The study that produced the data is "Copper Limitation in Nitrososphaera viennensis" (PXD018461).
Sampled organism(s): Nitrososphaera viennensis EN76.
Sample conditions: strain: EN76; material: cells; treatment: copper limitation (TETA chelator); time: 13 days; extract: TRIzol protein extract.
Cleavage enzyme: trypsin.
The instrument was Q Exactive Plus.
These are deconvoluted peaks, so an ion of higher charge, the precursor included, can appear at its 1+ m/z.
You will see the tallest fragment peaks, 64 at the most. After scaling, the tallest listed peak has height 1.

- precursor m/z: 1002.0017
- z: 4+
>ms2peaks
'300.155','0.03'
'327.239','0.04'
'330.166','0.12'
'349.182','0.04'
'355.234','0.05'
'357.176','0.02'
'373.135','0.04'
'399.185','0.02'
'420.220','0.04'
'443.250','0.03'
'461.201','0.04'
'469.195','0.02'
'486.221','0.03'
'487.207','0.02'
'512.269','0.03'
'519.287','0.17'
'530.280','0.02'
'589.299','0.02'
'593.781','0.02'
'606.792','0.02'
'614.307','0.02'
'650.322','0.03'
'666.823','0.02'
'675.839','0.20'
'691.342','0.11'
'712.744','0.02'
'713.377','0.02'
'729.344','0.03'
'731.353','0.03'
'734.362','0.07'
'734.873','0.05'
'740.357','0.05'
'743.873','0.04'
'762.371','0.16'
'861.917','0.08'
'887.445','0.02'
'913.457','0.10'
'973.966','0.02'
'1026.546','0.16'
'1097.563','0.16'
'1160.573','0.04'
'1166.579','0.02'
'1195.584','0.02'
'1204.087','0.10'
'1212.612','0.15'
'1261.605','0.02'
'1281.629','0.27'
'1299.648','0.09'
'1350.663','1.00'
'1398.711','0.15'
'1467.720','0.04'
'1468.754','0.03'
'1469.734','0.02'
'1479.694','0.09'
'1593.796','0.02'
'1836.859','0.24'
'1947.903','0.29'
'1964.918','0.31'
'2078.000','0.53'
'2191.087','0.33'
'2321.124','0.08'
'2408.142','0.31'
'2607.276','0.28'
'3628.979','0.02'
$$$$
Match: ALGLEADKDIADSVSLSELIQDELEPSFEKAGDVASSR
Assignment confidence: 99%
Modifications: none | Chemical formula: C171H278N44O66 | Explained intensity: 83% | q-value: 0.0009 | Protein: DNA-directed RNA polymerase subunit beta (rpoB, A0A060HG39) | Residues: 197-234 | Precursor neutral mass: 4003.978 Da
Fragment assignments: 300.155 -> int GLE; 327.239 -> a4+; 330.166 -> int LSE; 349.182 -> y3+; 355.234 -> b4+; 357.176 -> int IQD; 373.135 -> int QDE; 420.220 -> y4+; 443.250 -> int LSEL; 461.201 -> int EPSF; 486.221 -> int IQDE; 519.287 -> y5+; 589.299 -> int PSFEK; 650.322 -> b13++; 666.823 -> y13-H2O++; 675.839 -> y13++; 691.342 -> y7+; 731.353 -> y14-H2O++; 734.362 -> b15-H2O++; 740.357 -> y14++; 762.371 -> y8+; 913.457 -> b9+; 973.966 -> y18-H2O++; 1026.546 -> b10+; 1160.573 -> y21++; 1166.579 -> y11+; 1195.584 -> b12-NH3+; 1204.087 -> y22++; 1212.612 -> b12+; 1281.629 -> b13-H2O+; 1299.648 -> b13+; 1350.663 -> y13+; 1398.711 -> b14+; 1467.720 -> b15-H2O+; 1479.694 -> y14+; 1836.859 -> y17+; 1947.903 -> y18-NH3+; 1964.918 -> y18+; 2078.000 -> y19+; 2191.087 -> y20+; 2607.276 -> y24+